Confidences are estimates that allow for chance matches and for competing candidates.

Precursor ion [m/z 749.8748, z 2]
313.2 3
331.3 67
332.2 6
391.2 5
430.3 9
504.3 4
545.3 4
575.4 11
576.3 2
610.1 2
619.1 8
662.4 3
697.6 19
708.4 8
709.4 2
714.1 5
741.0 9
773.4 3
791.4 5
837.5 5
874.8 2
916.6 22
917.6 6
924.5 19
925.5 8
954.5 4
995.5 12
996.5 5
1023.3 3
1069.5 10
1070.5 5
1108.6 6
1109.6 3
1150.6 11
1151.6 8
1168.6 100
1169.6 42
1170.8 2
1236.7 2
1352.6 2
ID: VYQLASEYDVPSK
Match confidence: 0.99
Matched intensity: 83%; Species: Eubacterium limosum; Residues whose order the peaks leave open: V1-Y2, P11-S12
Identified fragments: 313.2 y3-H2O, 331.3 y3, 391.2 b3, 430.3 y4, 504.3 b4, 545.3 y5, 575.4 b5, 576.3 b5 13C, 619.1 y11²⁺, 662.4 b6, 708.4 y6, 709.4 y6 13C, 741.0 prec-H2O²⁺, 773.4 b7-H2O, 791.4 b7, 837.5 y7, 924.5 y8, 925.5 y8 13C, 954.5 b8, 995.5 y9, 996.5 y9 13C, 1069.5 b9, 1070.5 b9 13C, 1108.6 y10, 1109.6 y10 13C, 1150.6 b10-H2O, 1168.6 b10, 1169.6 b10 13C, 1236.7 y11, 1352.6 b12

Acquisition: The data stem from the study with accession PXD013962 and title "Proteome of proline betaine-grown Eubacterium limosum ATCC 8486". The sample was sourced from Eubacterium limosum. Sample details: strain: ATCC 8486; material: cells; medium: defined medium with 50 mM proline betaine; treatment: growth substrate proline betaine. Proteins were subjected to digestion with trypsin. Instrument = Orbitrap Fusion. Low-resolution MS/MS; allow 0.5 m/z on fragment masses.